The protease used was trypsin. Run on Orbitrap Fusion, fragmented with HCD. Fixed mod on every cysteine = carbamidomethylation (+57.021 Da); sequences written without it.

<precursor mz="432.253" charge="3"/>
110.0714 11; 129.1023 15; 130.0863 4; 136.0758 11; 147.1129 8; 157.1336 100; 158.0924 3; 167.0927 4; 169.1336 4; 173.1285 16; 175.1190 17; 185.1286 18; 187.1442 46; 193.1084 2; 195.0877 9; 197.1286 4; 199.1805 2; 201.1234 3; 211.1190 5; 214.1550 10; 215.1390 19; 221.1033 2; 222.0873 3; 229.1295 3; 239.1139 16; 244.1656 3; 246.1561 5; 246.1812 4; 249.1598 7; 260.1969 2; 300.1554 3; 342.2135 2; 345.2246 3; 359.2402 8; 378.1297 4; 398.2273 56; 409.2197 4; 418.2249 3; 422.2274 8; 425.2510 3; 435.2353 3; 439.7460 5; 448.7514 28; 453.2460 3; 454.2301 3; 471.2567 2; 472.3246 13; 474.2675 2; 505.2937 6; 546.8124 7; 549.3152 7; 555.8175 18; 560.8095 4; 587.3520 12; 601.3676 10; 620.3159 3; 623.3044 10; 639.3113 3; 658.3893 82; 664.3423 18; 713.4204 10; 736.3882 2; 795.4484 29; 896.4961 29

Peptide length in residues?
12 residues in total.

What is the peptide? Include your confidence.
AITLTHGEILAR (99%)

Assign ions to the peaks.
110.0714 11 H immonium; 129.1023 15 ?; 130.0863 4 ?; 136.0758 11 ?; 147.1129 8 ?; 157.1336 100 a2; 158.0924 3 y1-NH3; 167.0927 4 HG-CO internal; 169.1336 4 ?; 173.1285 16 ?; 175.1190 17 y1; 185.1286 18 b2; 187.1442 46 IT-CO internal; 193.1084 2 ?; 195.0877 9 HG internal; 197.1286 4 IT-H2O internal; 199.1805 2 ?; 201.1234 3 ?; 211.1190 5 TH-CO internal; 214.1550 10 ?; 215.1390 19 IT internal; 221.1033 2 TH-H2O internal; 222.0873 3 ?; 229.1295 3 y2-NH3; 239.1139 16 TH internal; 244.1656 3 ?; 246.1561 5 y2; 246.1812 4 ?; 249.1598 7 ?; 260.1969 2 ?; 300.1554 3 GEI internal; 342.2135 2 y3-NH3; 345.2246 3 ?; 359.2402 8 y3; 378.1297 4 ?; 398.2273 56 y7 2+; 409.2197 4 LTHG internal; 418.2249 3 ?; 422.2274 8 ?; 425.2510 3 ?; 435.2353 3 ?; 439.7460 5 y8-H2O 2+; 448.7514 28 y8 2+; 453.2460 3 TLTH internal; 454.2301 3 ?; 471.2567 2 ?; 472.3246 13 y4; 474.2675 2 ?; 505.2937 6 y9 2+; 546.8124 7 y10-H2O 2+; 549.3152 7 ?; 555.8175 18 y10 2+; 560.8095 4 ?; 587.3520 12 ?; 601.3676 10 y5; 620.3159 3 ?; 623.3044 10 ?; 639.3113 3 ?; 658.3893 82 y6; 664.3423 18 ?; 713.4204 10 ?; 736.3882 2 ?; 795.4484 29 y7; 896.4961 29 y8